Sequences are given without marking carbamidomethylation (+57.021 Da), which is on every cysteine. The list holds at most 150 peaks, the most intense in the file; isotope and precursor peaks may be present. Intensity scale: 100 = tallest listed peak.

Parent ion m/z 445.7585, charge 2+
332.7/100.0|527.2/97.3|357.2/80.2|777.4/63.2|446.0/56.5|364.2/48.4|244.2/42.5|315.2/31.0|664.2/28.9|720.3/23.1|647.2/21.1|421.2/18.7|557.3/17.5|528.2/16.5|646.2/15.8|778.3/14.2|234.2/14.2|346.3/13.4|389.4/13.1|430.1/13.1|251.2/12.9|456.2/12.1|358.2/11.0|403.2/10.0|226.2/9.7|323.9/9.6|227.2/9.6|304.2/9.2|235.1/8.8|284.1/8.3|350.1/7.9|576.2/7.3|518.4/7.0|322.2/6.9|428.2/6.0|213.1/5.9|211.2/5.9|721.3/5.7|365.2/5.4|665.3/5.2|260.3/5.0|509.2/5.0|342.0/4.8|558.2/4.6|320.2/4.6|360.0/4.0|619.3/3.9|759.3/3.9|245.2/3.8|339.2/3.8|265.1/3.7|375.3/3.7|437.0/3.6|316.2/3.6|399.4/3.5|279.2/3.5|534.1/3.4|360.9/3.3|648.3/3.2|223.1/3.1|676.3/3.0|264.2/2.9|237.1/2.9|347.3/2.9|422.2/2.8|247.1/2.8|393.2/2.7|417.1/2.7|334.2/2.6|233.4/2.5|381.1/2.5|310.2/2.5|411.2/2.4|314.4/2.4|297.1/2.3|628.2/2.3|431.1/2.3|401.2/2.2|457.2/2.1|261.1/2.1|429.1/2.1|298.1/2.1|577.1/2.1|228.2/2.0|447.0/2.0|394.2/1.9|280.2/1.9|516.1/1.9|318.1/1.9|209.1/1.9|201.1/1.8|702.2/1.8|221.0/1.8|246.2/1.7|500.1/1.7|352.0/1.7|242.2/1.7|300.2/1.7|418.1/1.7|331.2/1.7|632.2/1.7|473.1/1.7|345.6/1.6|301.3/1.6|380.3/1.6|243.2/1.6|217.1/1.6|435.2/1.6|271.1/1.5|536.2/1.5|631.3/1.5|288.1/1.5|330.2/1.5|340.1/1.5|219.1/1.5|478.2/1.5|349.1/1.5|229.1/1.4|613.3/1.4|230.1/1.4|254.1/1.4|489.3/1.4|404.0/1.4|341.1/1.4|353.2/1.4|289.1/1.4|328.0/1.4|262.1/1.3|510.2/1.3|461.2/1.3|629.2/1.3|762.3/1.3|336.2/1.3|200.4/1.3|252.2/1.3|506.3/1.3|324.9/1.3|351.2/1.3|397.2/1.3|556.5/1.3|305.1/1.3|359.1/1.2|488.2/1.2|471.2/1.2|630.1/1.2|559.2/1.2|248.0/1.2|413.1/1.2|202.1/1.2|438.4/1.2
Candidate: LLHPDAPK
Conf.: almost certain, 99%
Modifications: none | Elemental formula: C41H67N11O11 | Calculated monoisotopic mass: 889.5022 Da | Intensity explained: 50% | Species: Bacillus subtilis | Precursor neutral mass: 889.502 Da | Termini: one end was not made by the enzyme | Residues the ladder does not order: P7-K8
What each peak is:
mz,ion
226.2,y2-H2O
227.2,b2
244.2,y2
297.1,y3-H2O
315.2,y3
332.7,y6 2+
346.3,b3-H2O
364.2,b3
365.2,b3 M+1
389.4,y7 2+
430.1,y4
431.1,y4 M+1
509.2,y5-H2O
510.2,y5-H2O M+1
527.2,y5
528.2,y5 M+1
576.2,b5
577.1,b5 M+1
646.2,y6-H2O
647.2,b6 or y6-NH3
664.2,y6
665.3,y6 M+1
777.4,y7
778.3,y7 M+1

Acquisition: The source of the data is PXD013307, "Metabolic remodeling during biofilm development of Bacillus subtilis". In terms of species, the sample is from Bacillus subtilis subsp. subtilis NCIB 3610 = ATCC 6051 = DSM 10. Peptides were produced with trypsin as the protease. The spectra were recorded with HCD fragmentation. Fragment m/z values are accurate only to about 0.5.